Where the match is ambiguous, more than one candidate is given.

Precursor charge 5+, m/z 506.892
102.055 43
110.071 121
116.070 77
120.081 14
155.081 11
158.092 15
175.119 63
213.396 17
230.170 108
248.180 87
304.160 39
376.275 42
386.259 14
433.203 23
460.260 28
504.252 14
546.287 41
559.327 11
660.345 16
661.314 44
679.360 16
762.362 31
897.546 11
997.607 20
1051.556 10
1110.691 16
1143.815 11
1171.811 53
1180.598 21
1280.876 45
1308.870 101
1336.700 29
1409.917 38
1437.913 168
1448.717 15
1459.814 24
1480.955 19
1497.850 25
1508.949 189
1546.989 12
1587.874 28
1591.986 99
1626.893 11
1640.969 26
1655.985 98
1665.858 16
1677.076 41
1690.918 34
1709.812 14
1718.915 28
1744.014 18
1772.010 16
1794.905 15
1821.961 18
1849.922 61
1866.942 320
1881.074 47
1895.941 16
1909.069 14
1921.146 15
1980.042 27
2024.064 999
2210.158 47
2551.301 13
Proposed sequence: [TMT6plex]-LK[TMT6plex]NK[TMT6plex]HEAM[Oxidation]ITDLEER - 0.99
PTMs: a TMT 6/10/11-plex tag on the N-terminus, a TMT 6/10/11-plex tag on K2, a TMT 6/10/11-plex tag on K4 and oxidation on M8 | Calculated mass: 2529.4193 Da | Explained intensity: 37% | Backbone bonds with an ion: 11 of 14 | Stretches of unproven order: L1-K4
What each peak is: 102.055: immonium E, 110.071: immonium H, 158.092: y1-NH3, 175.119: y1, 230.170: tag ion, 304.160: y2, 433.203: y3, 546.287: y4, 661.314: y5, 762.362: y6, 1143.815: a4, 1171.811: b4, 1280.876: a5, 1308.870: b5, 1409.917: a6, 1437.913: b6, 1480.955: a7, 1508.949: b7, 1591.986: b8-CH4SO, 1655.985: b8, 1921.146: b11-CH4SO

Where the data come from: The sample was prepared from Homo sapiens. Peptides were produced with trypsin as the protease. The instrument in this experiment was Q Exactive HF-X. Fragments with a clear isotope pattern were recalculated as singly charged ions.